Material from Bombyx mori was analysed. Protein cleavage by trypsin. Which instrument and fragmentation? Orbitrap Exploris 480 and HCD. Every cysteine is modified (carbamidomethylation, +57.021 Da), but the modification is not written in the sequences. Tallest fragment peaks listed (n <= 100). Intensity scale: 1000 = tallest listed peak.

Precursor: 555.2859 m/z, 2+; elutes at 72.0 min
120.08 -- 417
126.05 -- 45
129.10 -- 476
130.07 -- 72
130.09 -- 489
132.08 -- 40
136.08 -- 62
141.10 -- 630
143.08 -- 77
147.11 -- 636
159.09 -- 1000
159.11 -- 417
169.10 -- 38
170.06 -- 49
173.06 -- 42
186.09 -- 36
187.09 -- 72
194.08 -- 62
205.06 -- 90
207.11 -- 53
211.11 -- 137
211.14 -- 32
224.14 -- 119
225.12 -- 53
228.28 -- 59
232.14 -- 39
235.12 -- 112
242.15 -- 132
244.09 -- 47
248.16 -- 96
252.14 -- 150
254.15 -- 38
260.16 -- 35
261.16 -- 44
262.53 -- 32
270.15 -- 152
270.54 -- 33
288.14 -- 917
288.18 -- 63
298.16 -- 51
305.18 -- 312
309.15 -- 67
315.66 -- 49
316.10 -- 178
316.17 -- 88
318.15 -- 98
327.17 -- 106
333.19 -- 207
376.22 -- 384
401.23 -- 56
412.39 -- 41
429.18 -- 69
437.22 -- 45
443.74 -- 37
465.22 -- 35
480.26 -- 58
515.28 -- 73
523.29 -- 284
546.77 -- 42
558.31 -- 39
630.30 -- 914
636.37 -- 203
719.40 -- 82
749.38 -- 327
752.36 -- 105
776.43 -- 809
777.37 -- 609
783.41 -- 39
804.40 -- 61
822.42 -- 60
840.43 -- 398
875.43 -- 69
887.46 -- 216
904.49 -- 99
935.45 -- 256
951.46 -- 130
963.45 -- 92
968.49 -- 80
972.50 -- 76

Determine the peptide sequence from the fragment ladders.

Charge 2+ and m/z 555.2859 put the neutral mass of the precursor at 1108.557 Da.

y-ion series, C-terminus onward, starting at 19.018 (water plus a proton):
y1 147.11: +128.09 = K
y2 248.16: +101.05 = T
y3 305.18: +57.02 = G
y4 376.22: +71.04 = A
y5 523.29: +147.07 = F
y6 636.37: +113.08 = L/I
y7 783.41: +147.04 = M(+15.99)
y8 840.43: +57.02 = G
y9 968.49: +128.06 = Q
What is left from the last y ion to MH+: 141.07 = V with the terminal +42.01

For the b series, read from the N-terminus and start from a proton (1.007):
b ion 270.15: +269.14 = an unresolved gap
b ion 327.17: +57.02 = G
b ion 963.45: +636.28 = an unresolved gap
Difference between MH+ less water and the last b ion: 128.10 = K

Peptide match [Acetyl]-VQGM[Oxidation]LFAGTK; calc. mass 1108.559 Da. Telling L from I takes more than these masses.

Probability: 85%
Fragment matches:
y1	147.11
y2	248.16
y3	305.18
y4	376.22
y5	523.29
y6	636.37
y7	783.41
y8	840.43
y9	968.49
b2	270.15
b3	327.17
b9	963.45
y1-H2O	129.10
y1-NH3	130.09
y8-CH4SO	776.43
y8-H2O	822.42
y9-CH4SO	904.49
y9-NH3	951.46
b2-H2O	252.14
b3-H2O	309.15
a2	242.15
prec-NH3++	546.77
internal GM[Oxidation]L	318.15
internal GM[Oxidation]LF	465.22
imm(F)	120.08